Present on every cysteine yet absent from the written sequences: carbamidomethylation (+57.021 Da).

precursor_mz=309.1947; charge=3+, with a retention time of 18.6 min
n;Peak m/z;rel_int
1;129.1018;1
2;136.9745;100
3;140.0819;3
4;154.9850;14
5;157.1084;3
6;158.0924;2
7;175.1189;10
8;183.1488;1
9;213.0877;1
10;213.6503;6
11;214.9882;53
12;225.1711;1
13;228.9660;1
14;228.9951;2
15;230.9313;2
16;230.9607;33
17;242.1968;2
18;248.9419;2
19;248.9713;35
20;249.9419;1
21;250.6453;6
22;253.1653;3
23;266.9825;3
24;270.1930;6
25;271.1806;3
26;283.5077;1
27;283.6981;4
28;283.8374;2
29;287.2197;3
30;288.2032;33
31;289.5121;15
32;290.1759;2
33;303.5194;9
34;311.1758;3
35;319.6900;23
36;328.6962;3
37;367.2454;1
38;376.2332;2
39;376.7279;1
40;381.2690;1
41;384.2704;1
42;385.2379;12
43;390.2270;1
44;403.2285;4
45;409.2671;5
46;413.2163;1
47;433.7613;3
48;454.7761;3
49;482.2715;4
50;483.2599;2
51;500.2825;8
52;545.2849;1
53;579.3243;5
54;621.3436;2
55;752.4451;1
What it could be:
* RLRPDLR (prob. 99%)
Modified residues: none
Chemical formula: C39H72N16O10
Theoretical neutral mass: 924.5617 Da
Precursor mass error: +0.6 ppm
Matched intensity: 34%
Backbone bonds with an ion: 6 of 6
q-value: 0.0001
Observed mass: 924.562 Da
Residues whose order the peaks leave open: none
Peak identities:
mz,ion
288.2032,y2
319.6900,b5(2+)
385.2379,y6(2+)
175.1189,y1
303.5194,prec-NH3(3+)
500.2825,y4
250.6453,y4(2+)
213.6503,b3(2+)
270.1930,b2
409.2671,b3-NH3
403.2285,y3
482.2715,y4-H2O
328.6962,y5(2+)
311.1758,b5-NH3(2+)
253.1653,b2-NH3
157.1084,y1-H2O
621.3436,b5-NH3
158.0924,y1-NH3
376.2332,b6(2+)
242.1968,a2
483.2599,y4-NH3
376.7279,y6-NH3(2+)
752.4451,y6-NH3
367.2454,int(LRP)

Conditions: Conditions of this sample: organism: Metallosphaera javensis; material: whole cells; treatment: none (host monoculture). The proteins had been digested by trypsin. Mass spectrometer Orbitrap Exploris 480, fragmentation HCD.